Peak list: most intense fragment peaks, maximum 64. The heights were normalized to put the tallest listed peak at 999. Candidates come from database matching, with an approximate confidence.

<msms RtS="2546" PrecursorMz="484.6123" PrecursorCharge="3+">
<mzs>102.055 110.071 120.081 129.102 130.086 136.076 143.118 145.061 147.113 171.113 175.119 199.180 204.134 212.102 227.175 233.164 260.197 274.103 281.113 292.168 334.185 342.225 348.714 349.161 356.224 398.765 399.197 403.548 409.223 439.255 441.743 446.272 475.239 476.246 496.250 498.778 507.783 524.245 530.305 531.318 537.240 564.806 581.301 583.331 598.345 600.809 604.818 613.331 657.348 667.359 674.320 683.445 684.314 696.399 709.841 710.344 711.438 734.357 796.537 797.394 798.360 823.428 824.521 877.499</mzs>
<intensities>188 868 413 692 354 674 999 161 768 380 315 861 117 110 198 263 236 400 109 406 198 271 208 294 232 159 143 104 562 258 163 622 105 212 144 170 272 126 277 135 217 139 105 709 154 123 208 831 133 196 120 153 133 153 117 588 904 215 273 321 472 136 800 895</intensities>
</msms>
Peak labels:
  110.07 immonium H
  175.12 y1
  199.18 a2
  227.18 b2
  334.19 y6^2
  349.16 internal-PNH
  409.22 y11^3
  439.26 y8^2
  507.78 y9^2
  530.31 y5
  564.81 y10^2
  604.82 y11-NH3^2
  613.33 y11^2
  667.36 y6
  877.50 y8
Proposed sequence: LLPNHPIHGGQLR (99%)
Modified residues: none
Calculated mass: 1450.8157 Da
Cleavages seen: 7 of 12
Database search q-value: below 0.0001

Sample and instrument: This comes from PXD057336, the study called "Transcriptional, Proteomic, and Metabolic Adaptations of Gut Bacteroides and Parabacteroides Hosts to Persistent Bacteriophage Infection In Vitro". Cleaved with trypsin. Acquisition: HCD on Orbitrap Exploris 480.